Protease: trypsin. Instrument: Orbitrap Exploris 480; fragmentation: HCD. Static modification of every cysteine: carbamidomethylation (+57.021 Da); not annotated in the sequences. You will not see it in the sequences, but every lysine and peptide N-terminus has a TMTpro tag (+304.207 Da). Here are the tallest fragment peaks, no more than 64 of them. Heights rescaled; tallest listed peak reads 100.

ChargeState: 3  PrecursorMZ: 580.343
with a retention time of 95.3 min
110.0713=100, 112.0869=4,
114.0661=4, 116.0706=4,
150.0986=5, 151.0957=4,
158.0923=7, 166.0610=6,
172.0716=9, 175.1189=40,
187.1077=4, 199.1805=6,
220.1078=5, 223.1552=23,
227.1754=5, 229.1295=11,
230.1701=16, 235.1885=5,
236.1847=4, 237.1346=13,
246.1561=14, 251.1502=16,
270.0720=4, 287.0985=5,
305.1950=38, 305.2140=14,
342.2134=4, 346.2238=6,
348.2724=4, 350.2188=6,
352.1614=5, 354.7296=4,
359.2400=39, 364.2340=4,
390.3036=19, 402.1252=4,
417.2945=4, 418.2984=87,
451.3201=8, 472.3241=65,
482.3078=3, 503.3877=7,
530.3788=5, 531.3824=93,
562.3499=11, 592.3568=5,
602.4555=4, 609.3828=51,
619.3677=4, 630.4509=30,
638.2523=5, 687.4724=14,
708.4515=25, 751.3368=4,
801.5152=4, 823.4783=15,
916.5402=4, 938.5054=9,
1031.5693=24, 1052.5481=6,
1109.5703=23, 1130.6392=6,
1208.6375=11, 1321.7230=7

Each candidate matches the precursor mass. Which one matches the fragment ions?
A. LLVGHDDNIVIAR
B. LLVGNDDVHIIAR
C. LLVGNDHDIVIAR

The answer is LLVGNDDVHIIAR, option B.

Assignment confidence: near certain
Labelled peaks:
* 110.0713 = H immonium
* 531.3824 = b2
* 418.2984 = b1
* 472.3241 = y4
* 609.3828 = y5
* 175.1189 = y1
* 359.2400 = y3
* 305.1950 = y5++
* 630.4509 = b3
* 708.4515 = y6
* 1031.5693 = b7
* 1109.5703 = y10
* 223.1552 = HI-CO internal
* 390.3036 = a1
* 251.1502 = HI internal
* 823.4783 = y7
* 246.1561 = y2
* 687.4724 = b4
* 305.2140 = tag ion
* 237.1346 = VH internal
* 229.1295 = y2-NH3
* 1208.6375 = y11
* 172.0716 = GN internal
* 938.5054 = y8
* 1321.7230 = y12
* 503.3877 = a2
* 158.0923 = y1-NH3
* 199.1805 = II-CO internal
* 1130.6392 = b8
* 350.2188 = VHI internal
* 1052.5481 = y9
* 352.1614 = DVH internal
* 287.0985 = GND internal
* 592.3568 = y5-NH3
* 227.1754 = II internal
* 342.2134 = y3-NH3
* 916.5402 = b6
* 112.0869 = R-NH3 immonium
* 801.5152 = b5
* 364.2340 = HII internal
* 602.4555 = a3
* 402.1252 = GNDD internal
* 354.7296 = y6++